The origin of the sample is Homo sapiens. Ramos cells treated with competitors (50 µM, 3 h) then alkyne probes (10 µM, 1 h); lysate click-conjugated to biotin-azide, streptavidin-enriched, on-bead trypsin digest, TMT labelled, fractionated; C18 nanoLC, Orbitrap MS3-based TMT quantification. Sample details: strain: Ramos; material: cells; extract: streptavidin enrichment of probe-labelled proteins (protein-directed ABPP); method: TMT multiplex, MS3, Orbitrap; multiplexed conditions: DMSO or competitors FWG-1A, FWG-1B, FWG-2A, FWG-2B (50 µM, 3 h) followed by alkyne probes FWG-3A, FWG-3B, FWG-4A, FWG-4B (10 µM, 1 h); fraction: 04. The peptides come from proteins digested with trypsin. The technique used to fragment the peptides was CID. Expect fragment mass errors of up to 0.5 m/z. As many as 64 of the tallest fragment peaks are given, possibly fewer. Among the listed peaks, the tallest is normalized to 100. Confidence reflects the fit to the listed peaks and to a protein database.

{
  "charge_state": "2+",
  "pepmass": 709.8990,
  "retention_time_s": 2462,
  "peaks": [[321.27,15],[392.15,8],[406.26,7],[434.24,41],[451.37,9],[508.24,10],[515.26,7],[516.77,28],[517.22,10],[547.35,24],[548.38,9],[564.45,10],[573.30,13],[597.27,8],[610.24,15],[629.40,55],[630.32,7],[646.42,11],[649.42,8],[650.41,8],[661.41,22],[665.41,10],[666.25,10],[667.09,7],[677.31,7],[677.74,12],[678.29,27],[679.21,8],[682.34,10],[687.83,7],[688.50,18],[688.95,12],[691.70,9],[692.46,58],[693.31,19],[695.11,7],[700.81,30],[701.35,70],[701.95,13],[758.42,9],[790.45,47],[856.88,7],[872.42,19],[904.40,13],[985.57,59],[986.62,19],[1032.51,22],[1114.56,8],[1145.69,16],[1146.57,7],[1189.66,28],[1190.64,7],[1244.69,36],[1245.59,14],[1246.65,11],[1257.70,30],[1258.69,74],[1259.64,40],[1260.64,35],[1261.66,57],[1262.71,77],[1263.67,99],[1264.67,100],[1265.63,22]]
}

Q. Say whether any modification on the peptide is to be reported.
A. Yep: a TMTpro tag on the N-terminus.

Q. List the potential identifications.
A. (+304.21)-ELNENQLVR 99%

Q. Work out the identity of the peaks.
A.
406.26 → a1
434.24 → b1
515.26 → y4
547.35 → b2
548.38 → b2 13C
629.40 → y5
630.32 → y5 13C
661.41 → b3
700.81 → precursor-H2O++
758.42 → y6
790.45 → b4
872.42 → y7
904.40 → b5
985.57 → y8
986.62 → y8 13C
1032.51 → b6
1145.69 → b7
1146.57 → b7 13C
1244.69 → b8
1245.59 → b8 13C

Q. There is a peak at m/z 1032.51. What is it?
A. The signal at m/z 1032.51 corresponds to b6, namely the first 6 residues (ELNENQ), charge 1+.